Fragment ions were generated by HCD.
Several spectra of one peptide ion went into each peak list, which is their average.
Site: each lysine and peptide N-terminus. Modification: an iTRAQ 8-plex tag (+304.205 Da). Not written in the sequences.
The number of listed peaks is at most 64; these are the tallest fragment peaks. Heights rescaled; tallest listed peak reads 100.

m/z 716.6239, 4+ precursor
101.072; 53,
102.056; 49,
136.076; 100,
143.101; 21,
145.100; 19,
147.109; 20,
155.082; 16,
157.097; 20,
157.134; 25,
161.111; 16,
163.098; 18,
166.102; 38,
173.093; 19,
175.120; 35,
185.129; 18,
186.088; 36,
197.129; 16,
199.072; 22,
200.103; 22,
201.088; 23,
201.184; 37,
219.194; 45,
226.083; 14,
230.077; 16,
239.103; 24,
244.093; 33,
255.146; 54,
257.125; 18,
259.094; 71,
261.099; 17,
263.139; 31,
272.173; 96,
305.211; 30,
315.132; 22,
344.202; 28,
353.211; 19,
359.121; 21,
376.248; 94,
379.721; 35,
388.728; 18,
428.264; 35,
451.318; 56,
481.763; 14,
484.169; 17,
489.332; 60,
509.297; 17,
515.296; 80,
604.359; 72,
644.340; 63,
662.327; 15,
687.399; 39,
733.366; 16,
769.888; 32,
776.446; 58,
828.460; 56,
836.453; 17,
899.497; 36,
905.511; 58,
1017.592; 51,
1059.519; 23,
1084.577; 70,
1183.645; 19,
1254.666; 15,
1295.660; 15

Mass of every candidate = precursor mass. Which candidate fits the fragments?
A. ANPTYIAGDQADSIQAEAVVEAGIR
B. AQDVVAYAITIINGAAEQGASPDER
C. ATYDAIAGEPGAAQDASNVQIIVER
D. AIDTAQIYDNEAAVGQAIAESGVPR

Chosen: D (AIDTAQIYDNEAAVGQAIAESGVPR). b and y ions matched to peaks: 2 for A, 2 for B, 2 for C and 16 for D.

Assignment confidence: secure, 99%
Fragment ions: 101.07 immonium Q | 102.06 immonium E | 136.08 immonium Y | 145.10 internal-TA-CO | 155.08 internal-TA-H2O | 157.10 internal-VG | 157.13 internal-AI-CO | 173.09 internal-TA | 175.12 y1 | 185.13 internal-AI | 186.09 internal-GQ | 197.13 internal-VP | 200.10 internal-AQ | 201.09 internal-EA | 226.08 internal-NE-H2O | 230.08 internal-DN | 244.09 internal-NE | 255.15 y2-NH3 | 257.13 internal-GQA | 272.17 y2 | 305.21 tag ion | 315.13 internal-NEA | 359.12 internal-DNE | 376.25 b1 | 428.26 y4 | 489.33 b2 | 515.30 y5 | 604.36 b3 | 644.34 y6 | 687.40 b4-H2O | 776.45 b5 | 828.46 y8 | 899.50 y9 | 1017.59 b7 | 1084.58 y11 | 1183.65 y12 | 1254.67 y13 | 1295.66 b9